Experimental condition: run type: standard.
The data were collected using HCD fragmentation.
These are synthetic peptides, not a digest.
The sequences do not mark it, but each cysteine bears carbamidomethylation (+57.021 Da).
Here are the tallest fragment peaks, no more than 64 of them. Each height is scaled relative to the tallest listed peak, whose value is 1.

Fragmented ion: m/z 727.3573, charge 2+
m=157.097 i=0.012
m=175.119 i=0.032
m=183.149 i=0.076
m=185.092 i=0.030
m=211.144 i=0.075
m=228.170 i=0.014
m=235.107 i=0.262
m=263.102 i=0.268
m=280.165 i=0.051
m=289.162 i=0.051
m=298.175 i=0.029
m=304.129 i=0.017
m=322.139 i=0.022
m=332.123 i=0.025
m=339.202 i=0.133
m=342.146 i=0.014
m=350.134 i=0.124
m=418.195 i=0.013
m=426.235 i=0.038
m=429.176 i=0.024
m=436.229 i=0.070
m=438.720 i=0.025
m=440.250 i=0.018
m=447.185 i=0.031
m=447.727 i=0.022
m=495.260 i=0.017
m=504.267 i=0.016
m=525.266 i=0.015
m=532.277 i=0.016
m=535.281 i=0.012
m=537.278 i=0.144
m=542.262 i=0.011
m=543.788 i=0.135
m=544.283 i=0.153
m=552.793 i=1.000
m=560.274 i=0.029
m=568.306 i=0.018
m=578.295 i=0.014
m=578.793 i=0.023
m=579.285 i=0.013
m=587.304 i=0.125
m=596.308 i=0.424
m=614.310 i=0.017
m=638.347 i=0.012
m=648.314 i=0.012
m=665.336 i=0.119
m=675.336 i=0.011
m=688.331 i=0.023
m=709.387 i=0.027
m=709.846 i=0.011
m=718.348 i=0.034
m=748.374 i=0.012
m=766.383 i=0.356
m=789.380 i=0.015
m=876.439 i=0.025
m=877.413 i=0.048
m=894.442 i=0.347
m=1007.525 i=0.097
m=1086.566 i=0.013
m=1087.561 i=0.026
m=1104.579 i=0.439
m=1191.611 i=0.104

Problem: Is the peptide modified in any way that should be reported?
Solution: No, none to report.

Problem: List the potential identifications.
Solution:
- DFSPLQTQTFNR, 99%

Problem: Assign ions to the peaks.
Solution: int. SP-CO (157.097); y1 (175.119); int. PL-CO (183.149); int. SP (185.092); int. PL (211.144); a2 (235.107); b2 (263.102); int. SPL-H2O (280.165); y2 (289.162); int. SPL (298.175); a3 (322.139); b3-H2O (332.123); int. PLQ (339.202); b3 (350.134); int. SPLQ (426.235); b4-H2O (429.176); y3 (436.229); y7-H2O++ (438.720); int. PLQT (440.250); b4 (447.185); y7++ (447.727); y8-H2O++ (495.260); y8++ (504.267); a5 (532.277); y4 (537.278); b5-H2O (542.262); y9-H2O++ (543.788); y9-NH3++ (544.283); y9++ (552.793); b5 (560.274); int. PLQTQ (568.306); y10-H2O++ (587.304); y10++ (596.308); y5-NH3 (648.314); y5 (665.336); b6 (688.331); p-H2O++ (718.348); y6-H2O (748.374); y6 (766.383); b7 (789.380); y7-H2O (876.439); y7-NH3 (877.413); y7 (894.442); y8 (1007.525); y9-H2O (1086.566); y9-NH3 (1087.561); y9 (1104.579); y10 (1191.611)

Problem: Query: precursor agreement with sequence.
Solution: Error +0.2 ppm vs. calculated m/z 727.3571.

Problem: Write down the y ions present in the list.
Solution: y1, y2, y3, y4, y5, y6, y7, y8, y9 and y10.